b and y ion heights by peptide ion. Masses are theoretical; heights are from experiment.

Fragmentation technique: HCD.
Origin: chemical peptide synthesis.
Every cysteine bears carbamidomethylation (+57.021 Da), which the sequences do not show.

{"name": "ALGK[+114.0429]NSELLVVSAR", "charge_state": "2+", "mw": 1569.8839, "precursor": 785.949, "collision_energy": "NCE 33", "ions": [[175.12,16,"y1"],[185.13,10,"b2"],[242.15,9,"b3"],[246.16,8,"y2"],[333.19,31,"y3"],[432.26,40,"y4"],[484.29,10,"b4"],[531.32,32,"y5"],[644.41,30,"y6"],[685.36,6,"b6"],[693.89,8,"y12++"],[757.49,35,"y7"],[886.54,25,"y8"],[973.57,51,"y9"],[1087.61,100,"y10"],[1329.75,4,"y11"],[1386.77,13,"y12"]]}

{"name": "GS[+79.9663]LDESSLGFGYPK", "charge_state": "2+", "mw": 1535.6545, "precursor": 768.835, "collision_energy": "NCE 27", "ions": [[147.11,8,"y1"],[225.03,3,"b2"],[244.17,100,"y2"],[407.23,14,"y3"],[453.14,2,"b4"],[464.25,38,"y4"],[611.32,19,"y5"],[668.34,82,"y6"],[781.42,36,"y7"],[868.46,59,"y8"],[955.49,90,"y9"],[1084.53,47,"y10"],[1199.56,61,"y11"]]}

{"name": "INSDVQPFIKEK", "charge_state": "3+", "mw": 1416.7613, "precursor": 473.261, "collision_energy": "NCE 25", "ions": [[147.11,4,"y1"],[228.13,33,"b2"],[276.16,4,"y2"],[315.17,3,"b3"],[381.23,24,"y6++"],[404.25,11,"y3"],[430.19,12,"b4"],[445.26,2,"y7++"],[494.79,11,"y8++"],[517.33,9,"y4"],[529.26,10,"b5"],[552.31,9,"y9++"],[595.82,90,"y10++"],[652.85,100,"y11++"],[657.32,4,"b6"],[664.40,6,"y5"],[761.46,96,"y6"],[889.51,9,"y7"],[988.58,5,"y8"],[1103.61,3,"y9"]]}

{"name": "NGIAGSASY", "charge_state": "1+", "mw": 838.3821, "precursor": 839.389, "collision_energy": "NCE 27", "ions": [[172.07,29,"b2"],[182.08,4,"y1"],[269.11,31,"y2"],[285.16,100,"b3"],[340.15,7,"y3"],[356.19,29,"b4"],[413.21,7,"b5"],[427.18,5,"y4"],[484.20,15,"y5"],[500.25,14,"b6"],[555.24,54,"y6"],[571.28,15,"b7"],[658.32,14,"b8"],[668.33,6,"y7"],[725.35,4,"y8"]]}

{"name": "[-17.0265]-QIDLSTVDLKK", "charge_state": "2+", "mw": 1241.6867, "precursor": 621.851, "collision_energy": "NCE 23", "ions": [[147.11,26,"y1"],[225.12,8,"b2"],[275.21,20,"y2"],[340.15,36,"b3"],[388.29,34,"y3"],[395.74,6,"y7++"],[452.28,74,"y8++"],[453.23,49,"b4"],[503.32,32,"y4"],[509.79,50,"y9++"],[540.27,36,"b5"],[602.39,25,"y5"],[641.31,3,"b6"],[703.43,52,"y6"],[740.38,4,"b7"],[790.47,100,"y7"],[855.41,4,"b8"],[903.55,7,"y8"],[968.49,2,"b9"],[1018.58,4,"y9"]]}

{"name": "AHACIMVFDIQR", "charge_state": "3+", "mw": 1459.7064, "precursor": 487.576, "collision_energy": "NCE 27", "ions": [[175.12,13,"y1"],[209.10,6,"b2"],[266.15,7,"y4++"],[277.13,2,"b5++"],[280.14,5,"b3"],[303.18,9,"y2"],[339.68,12,"y5++"],[342.65,6,"b6++"],[392.19,2,"b7++"],[416.26,33,"y3"],[440.17,18,"b4"],[531.29,57,"y4"],[553.26,64,"b5"],[678.36,100,"y5"],[684.30,53,"b6"],[777.43,48,"y6"],[783.36,26,"b7"],[908.47,4,"y7"],[1045.46,2,"b9"]]}

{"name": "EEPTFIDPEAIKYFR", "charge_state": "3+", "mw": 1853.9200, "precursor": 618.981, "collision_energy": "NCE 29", "ions": [[175.12,2,"y1"],[259.09,14,"b2"],[322.19,2,"y2"],[363.72,1,"y5++"],[399.24,6,"y6++"],[485.25,11,"y3"],[512.28,100,"y8++"],[569.80,35,"y9++"],[613.35,11,"y4"],[626.34,41,"y10++"],[699.87,65,"y11++"],[726.43,6,"y5"],[750.40,44,"y12++"],[797.47,8,"y6"],[798.92,44,"y13++"],[926.51,4,"y7"],[1023.56,34,"y8"],[1138.59,15,"y9"],[1251.67,5,"y10"],[1398.74,2,"y11"]]}

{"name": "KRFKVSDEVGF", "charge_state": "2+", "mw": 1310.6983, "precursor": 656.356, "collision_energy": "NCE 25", "ions": [[223.11,7,"y2"],[495.77,21,"b8++"],[545.31,100,"b9++"],[573.82,36,"b10++"],[659.44,7,"b5"],[861.49,7,"b7"],[990.54,7,"b8"]]}

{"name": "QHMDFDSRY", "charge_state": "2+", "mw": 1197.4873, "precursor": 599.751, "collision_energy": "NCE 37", "ions": [[182.08,5,"y1"],[266.12,7,"b2"],[338.18,5,"y2"],[397.17,2,"b3"],[425.21,100,"y3"],[509.21,6,"b8++"],[535.72,5,"y8++"],[540.24,11,"y4"],[687.31,41,"y5"],[802.34,39,"y6"],[933.38,63,"y7"],[1070.44,2,"y8"]]}

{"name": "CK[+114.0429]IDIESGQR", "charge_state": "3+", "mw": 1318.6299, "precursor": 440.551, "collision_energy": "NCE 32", "ions": [[175.12,14,"y1"],[224.12,3,"y4++"],[303.18,5,"y2"],[316.15,3,"b4++"],[360.20,26,"y3"],[403.18,11,"b2"],[447.23,100,"y4"],[459.24,2,"y8++"],[516.26,9,"b3"],[576.27,43,"y5"],[631.29,28,"b4"],[689.36,4,"y6"],[744.37,12,"b5"],[804.38,3,"y7"]]}

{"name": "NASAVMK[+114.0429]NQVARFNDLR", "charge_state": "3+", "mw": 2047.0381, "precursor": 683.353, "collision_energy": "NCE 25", "ions": [[175.12,5,"y1"],[186.09,36,"b2"],[273.12,8,"b3"],[288.20,54,"y2"],[344.16,9,"b4"],[410.72,1,"y6++"],[443.22,9,"b5"],[446.24,4,"y7++"],[495.78,2,"y8++"],[559.81,2,"y9++"],[574.27,1,"b6"],[616.83,14,"y10++"],[664.34,3,"y5"],[692.86,1,"b12++"],[737.90,27,"y11++"],[803.42,75,"y12++"],[816.40,2,"b7"],[852.95,60,"y13++"],[880.93,13,"b15++"],[888.47,58,"y14++"],[931.99,100,"y15++"],[967.50,5,"y16++"]]}